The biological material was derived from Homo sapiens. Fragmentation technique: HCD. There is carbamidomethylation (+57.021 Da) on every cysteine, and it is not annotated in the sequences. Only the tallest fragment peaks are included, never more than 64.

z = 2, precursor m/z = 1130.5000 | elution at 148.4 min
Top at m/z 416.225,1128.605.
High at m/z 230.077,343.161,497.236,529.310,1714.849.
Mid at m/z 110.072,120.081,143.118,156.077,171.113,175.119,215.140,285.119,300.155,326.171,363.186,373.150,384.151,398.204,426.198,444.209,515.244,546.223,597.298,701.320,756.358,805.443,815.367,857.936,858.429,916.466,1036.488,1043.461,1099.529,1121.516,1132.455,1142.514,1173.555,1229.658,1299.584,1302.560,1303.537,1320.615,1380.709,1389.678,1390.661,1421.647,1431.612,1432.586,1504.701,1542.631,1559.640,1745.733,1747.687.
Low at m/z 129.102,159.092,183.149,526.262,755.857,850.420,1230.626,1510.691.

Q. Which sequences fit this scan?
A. NDITAWQECVNNSMAQLEH (99%)

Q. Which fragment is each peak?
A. 156.077 [y1] | 285.119 [y2] | 398.204 [y3] | 526.262 [y4] | 597.298 [y5] | 815.367 [y7] | 1043.461 [y9] | 1142.514 [y10] | 1302.560 [y11] | 1431.612 [y12] | 1559.640 [y13] | 1745.733 [y14] | 230.077 [b2] | 343.161 [b3] | 444.209 [b4] | 515.244 [b5] | 701.320 [b6] | 1542.631 [y13-NH3] | 426.198 [b4-H2O] | 497.236 [b5-H2O] | 110.072 [imm(H)] | 159.092 [imm(W)]